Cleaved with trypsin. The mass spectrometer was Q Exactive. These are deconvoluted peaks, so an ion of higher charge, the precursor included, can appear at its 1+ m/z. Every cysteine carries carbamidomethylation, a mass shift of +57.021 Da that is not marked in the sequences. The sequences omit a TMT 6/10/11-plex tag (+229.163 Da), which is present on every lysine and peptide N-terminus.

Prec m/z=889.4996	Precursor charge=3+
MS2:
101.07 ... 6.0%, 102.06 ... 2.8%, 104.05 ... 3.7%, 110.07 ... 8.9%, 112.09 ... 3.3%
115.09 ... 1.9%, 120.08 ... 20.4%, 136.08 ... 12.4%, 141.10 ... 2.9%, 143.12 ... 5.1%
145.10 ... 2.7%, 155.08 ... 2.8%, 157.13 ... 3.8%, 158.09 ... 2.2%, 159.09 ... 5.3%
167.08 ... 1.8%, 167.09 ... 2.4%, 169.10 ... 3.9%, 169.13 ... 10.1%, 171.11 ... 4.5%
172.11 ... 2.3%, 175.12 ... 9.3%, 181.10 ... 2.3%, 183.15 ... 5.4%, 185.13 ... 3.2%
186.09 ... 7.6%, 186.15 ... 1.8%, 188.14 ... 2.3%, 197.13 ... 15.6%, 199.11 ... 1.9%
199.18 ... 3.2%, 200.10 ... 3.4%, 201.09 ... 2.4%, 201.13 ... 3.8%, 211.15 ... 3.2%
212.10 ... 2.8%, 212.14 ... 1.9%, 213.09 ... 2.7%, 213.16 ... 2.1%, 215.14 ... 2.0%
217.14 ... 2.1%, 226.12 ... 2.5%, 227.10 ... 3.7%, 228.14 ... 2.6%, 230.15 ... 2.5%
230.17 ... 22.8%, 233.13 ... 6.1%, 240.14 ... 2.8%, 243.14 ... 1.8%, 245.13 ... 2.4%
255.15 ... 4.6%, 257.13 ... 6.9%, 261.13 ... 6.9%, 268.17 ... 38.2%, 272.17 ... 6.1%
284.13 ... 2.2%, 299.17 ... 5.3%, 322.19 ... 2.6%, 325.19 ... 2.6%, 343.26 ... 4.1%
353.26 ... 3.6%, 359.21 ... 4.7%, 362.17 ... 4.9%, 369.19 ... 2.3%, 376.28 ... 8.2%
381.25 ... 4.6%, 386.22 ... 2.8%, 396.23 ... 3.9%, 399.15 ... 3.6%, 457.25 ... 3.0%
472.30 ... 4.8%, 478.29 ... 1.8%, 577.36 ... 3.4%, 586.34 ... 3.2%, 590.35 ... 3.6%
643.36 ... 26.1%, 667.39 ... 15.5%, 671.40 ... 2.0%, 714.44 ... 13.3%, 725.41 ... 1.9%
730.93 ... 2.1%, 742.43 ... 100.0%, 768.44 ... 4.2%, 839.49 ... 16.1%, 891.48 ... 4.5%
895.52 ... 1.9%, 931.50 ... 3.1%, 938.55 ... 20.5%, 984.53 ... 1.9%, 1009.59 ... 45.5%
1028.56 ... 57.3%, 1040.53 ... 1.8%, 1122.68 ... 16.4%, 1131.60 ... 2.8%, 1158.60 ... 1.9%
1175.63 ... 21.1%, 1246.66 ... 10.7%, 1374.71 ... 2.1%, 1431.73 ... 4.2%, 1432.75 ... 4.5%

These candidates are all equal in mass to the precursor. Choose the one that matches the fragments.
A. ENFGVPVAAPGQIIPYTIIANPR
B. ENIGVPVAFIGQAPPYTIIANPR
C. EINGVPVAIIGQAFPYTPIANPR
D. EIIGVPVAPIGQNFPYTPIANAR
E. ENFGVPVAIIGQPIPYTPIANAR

The answer is C. Matches (b and y ions) = 5 for A, 11 for B, 20 for C, 4 for D and 3 for E.

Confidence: near certain
Interpreted peaks: Q immonium (101.07), E immonium (102.06), R-NH3 immonium (112.09), F immonium (120.08), Y immonium (136.08), int. VA-CO (143.12), int. AI-CO (157.13), y(1)-NH3 (158.09), int. VP-CO (169.13), int. VA (171.11), int. QA-CO (172.11), y(1) (175.12), int. TP-H2O (181.10), int. PI-CO (183.15), int. AI (185.13), int. GQ (186.09), int. VP (197.13), int. TP (199.11), int. QA (200.10), int. PI (211.15), int. NP (212.10), int. FP-CO (217.14), int. IN (228.14), whole tag (230.17), int. PY-CO (233.13), int. FP (245.13), y(2)-NH3 (255.15), int. GQA (257.13), int. PY (261.13), int. PVA (268.17), y(2) (272.17), int. IGQ (299.17), b(1) (359.21), int. PYT (362.17), y(3)-NH3 (369.19), int. PVAI (381.25), y(3) (386.22), int. PIAN (396.23), y(4) (457.25), b(2) (472.30), b(3) (586.34), b(4) (643.36), y(6) (667.39), a(5) (714.44), b(5)-NH3 (725.41), b(5) (742.43), y(7) (768.44), b(6) (839.49), y(8) (931.50), b(7) (938.55), b(8) (1009.59), y(9) (1028.56), b(9) (1122.68), y(10)-NH3 (1158.60), y(10) (1175.63), y(11) (1246.66), y(12) (1374.71)